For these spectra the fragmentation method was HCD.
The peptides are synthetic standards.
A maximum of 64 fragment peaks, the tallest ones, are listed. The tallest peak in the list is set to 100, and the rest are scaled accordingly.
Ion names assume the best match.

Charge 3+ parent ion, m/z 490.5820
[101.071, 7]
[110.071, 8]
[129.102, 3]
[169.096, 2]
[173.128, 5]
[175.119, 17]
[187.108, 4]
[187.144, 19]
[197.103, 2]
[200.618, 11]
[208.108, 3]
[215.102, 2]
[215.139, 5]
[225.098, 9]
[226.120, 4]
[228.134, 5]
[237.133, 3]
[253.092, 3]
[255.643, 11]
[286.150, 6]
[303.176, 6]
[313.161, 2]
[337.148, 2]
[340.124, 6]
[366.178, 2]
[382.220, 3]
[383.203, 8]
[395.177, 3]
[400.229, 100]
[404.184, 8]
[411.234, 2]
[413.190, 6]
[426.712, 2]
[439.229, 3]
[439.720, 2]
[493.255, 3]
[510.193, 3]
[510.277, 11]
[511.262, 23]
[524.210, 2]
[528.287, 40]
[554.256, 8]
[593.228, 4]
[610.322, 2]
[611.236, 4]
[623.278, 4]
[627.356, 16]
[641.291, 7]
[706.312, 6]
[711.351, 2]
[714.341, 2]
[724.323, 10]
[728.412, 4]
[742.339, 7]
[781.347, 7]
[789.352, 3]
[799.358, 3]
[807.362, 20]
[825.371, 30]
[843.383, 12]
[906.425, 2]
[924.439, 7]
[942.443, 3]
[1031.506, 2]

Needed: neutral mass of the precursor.
1468.724 Da, the result of (m/z minus 1.00728) times 3.

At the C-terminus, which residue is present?
Arginine, i.e. R.

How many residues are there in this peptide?
Length: 13 residues.

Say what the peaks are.
y(3)	400.229
y(4)	528.287
b(8)-18	825.371
y(4)-17	511.262
a(2)	187.144
y(1)	175.119
y(5)	627.356
b(8)	843.383
y(3)(2+)	200.618
y(4)-18	510.277
b(7)-18	724.323
int(SH)	225.098
H immonium	110.071
b(5)	554.256
y(3)-17	383.203
Q immonium	101.071
b(7)	742.339
b(9)-18	924.439
b(6)	641.291
y(2)	303.176
b(8)-18(2+)	413.190
y(2)-17	286.150
int(SHD)	340.124
int(VQ)	228.134
b(2)	215.139
int(QP)	226.120
b(6)-18	623.278
b(9)	942.443
y(3)-18	382.220
int(HD)	253.092
b(4)	439.229
y(9)	1031.506
a(7)	714.341
a(4)	411.234
int(SH-28)	197.103

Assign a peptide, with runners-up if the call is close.
TLSHDSTTVQPQR (0.99)

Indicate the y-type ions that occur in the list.
y1, y2, y3, y4, y5 and y9.